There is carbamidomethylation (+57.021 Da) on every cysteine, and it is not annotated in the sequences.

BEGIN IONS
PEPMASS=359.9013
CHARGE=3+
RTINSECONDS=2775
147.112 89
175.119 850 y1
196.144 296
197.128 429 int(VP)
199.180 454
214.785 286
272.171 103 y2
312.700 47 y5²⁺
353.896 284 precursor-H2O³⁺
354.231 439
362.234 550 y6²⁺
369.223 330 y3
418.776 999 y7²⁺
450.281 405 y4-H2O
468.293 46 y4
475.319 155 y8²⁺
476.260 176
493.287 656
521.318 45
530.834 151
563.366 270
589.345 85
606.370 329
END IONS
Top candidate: QIIVRVPPR (0.80); alternatively QLIVRVPPR (0.15)
Observed mass: 1076.682 Da

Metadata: The digest was prepared with trypsin. MS/MS acquired on Q Exactive.